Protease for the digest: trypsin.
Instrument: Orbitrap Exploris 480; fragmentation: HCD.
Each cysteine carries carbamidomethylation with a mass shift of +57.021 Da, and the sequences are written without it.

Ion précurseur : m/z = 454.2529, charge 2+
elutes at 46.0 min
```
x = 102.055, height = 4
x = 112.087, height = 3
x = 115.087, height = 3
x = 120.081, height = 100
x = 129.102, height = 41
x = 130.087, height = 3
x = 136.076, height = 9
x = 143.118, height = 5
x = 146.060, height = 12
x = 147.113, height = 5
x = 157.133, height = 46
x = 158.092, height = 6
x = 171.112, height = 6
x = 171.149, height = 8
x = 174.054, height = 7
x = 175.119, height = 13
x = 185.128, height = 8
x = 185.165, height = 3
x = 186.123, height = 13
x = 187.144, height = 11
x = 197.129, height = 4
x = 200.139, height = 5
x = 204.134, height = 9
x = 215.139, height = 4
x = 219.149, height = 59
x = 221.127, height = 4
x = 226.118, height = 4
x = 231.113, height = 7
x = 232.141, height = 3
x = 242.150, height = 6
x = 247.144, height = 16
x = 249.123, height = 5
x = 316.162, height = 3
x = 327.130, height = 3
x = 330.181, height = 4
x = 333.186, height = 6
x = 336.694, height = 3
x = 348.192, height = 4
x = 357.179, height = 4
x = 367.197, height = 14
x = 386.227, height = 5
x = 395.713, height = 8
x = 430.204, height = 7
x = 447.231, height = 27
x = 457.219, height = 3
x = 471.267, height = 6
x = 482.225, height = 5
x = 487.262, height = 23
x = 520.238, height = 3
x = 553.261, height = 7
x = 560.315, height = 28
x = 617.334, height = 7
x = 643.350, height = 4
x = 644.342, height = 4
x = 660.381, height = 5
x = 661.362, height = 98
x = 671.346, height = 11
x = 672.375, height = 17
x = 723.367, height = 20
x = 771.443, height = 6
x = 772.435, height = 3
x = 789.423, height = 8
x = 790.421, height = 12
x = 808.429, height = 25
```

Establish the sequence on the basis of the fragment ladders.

The 2+ precursor ion, m/z 454.2529, has neutral mass 906.491 Da.

y ions: C-terminus first, starting mass water plus a proton (19.018):
y1 175.119: +156.101 = R
y2 232.141: +57.022 = G
y3 333.186: +101.045 = T
y4 447.231: +114.045 = N
y5 560.315: +113.084 = L/I
y6 661.362: +101.047 = T
y7 808.429: +147.067 = F
MH+ exceeds the last y ion by 99.07, corresponding to V

Here is the b series, read from the N-terminus and starting from a proton (1.007):
b2 247.144: +246.137 = a gap consistent with F + V
b3 348.192: +101.048 = T

The spectrum is assigned to VFTLNTGR, calculated mass 906.492 Da. The masses do not tell L from I, so that choice is not read from the ladders.

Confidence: 99%
Identified fragments:
y1	175.12
y2	232.14
y3	333.19
y4	447.23
y5	560.32
y6	661.36
y7	808.43
b2	247.14
b3	348.19
y1-NH3	158.09
y3-NH3	316.16
y4-NH3	430.20
y6-H2O	643.35
y7-H2O	790.42
y7-H2O(2+)	395.71
b3-H2O	330.18
a2	219.15
internal-TL-CO	187.14
internal-TL-H2O	197.13
internal-TL	215.14
internal-FT-CO	221.13
internal-FT-H2O	231.11
internal-FT	249.12
imm. R-NH3	112.09
imm. F	120.08